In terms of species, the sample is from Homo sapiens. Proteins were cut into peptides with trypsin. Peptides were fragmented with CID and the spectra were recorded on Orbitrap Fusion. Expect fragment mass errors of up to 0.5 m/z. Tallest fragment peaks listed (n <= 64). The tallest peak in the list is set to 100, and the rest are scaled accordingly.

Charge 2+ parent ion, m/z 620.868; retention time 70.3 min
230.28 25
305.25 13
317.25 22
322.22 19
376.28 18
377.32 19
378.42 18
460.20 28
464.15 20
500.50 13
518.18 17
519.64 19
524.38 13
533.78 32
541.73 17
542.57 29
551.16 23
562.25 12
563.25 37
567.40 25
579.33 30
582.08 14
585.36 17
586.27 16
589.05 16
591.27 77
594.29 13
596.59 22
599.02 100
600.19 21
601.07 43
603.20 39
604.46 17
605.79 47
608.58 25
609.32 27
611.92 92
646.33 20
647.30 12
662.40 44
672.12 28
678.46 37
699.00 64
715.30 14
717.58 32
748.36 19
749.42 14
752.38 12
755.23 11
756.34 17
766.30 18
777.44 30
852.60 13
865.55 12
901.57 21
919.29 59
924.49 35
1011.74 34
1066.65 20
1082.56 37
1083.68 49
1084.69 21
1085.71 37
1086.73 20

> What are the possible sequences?
(tmt)-SFVVSK(ac)FR
P(correct): 99%

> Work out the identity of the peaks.
317.25 b1 | 322.22 y2 | 464.15 b2 | 533.78 b7^2 | 562.25 y4-17 | 563.25 b3 | 579.33 y4 | 611.92 precursor-18^2 | 662.40 b4 | 678.46 y5 | 777.44 y6 | 901.57 b6-18 | 924.49 y7 | 1066.65 b7

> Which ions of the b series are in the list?
b1, b2, b3, b4 and b7.

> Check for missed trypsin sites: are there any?
None.

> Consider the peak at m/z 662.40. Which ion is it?
That's b4 at m/z 662.40, in other words the first 4 residues (SFVV), charge 1+.